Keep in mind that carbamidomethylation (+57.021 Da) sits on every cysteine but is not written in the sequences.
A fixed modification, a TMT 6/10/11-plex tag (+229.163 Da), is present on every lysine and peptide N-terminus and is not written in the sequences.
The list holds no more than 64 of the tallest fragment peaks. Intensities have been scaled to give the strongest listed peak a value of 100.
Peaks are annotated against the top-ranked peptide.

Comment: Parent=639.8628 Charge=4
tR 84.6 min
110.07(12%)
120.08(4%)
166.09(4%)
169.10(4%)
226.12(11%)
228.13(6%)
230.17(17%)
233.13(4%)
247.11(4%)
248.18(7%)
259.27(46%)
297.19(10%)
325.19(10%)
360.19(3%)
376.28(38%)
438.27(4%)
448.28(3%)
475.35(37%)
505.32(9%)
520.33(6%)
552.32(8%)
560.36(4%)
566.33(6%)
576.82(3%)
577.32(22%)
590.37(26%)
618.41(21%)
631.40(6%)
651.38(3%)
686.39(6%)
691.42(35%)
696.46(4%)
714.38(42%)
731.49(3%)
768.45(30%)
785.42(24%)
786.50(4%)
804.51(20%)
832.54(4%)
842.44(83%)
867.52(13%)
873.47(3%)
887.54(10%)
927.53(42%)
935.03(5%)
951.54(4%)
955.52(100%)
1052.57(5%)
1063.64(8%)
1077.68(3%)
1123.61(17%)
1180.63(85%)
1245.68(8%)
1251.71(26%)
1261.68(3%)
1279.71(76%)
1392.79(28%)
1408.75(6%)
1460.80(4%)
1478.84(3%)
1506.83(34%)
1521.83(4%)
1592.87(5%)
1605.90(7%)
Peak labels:
m/z 110.07: imm. H
m/z 120.08: imm. F
m/z 169.10: internal PA
m/z 226.12: internal PAG
m/z 228.13: internal LN
m/z 230.17: intact tag
m/z 247.11: internal VM(+15.99)
m/z 325.19: internal PAGV
m/z 360.19: internal VM(+15.99)L
m/z 376.28: y1
m/z 438.27: internal PAGVL
m/z 448.28: b2
m/z 475.35: y2
m/z 552.32: internal PAGVLN
m/z 577.32: b3
m/z 590.37: y3
m/z 686.39: a4
m/z 691.42: y4
m/z 714.38: b4
m/z 785.42: b5
m/z 786.50: y5-H2O
m/z 804.51: y5
m/z 842.44: b6
m/z 887.54: y6-CH4SO
m/z 927.53: a7
m/z 951.54: y6
m/z 955.52: b7
m/z 1052.57: b8
m/z 1123.61: b9
m/z 1180.63: b10
m/z 1251.71: a11
m/z 1279.71: b11
m/z 1392.79: b12
m/z 1478.84: a13
m/z 1506.83: b13
m/z 1605.90: b14
Suggested sequence: AFEHAGLPAGVLNVM(+15.99)LTDVK 0.99
PTMs: oxidation on M15
Calculated monoisotopic mass: 2555.4187 Da
Protein match: Putative aldehyde dehydrogenase AldY (aldY, P94358)
Organism: Bacillus subtilis
Measured neutral mass: 2555.422 Da
Order not fixed by the main ion series: A1-F2

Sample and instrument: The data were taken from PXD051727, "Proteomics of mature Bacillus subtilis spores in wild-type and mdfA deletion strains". The sample material stems from Bacillus subtilis PY79. The sample: strain: PY79; material: mature spores; extract: high pH reversed-phase peptide fraction; fraction: 6. For digestion, trypsin was used. The measurements were made on Orbitrap Fusion.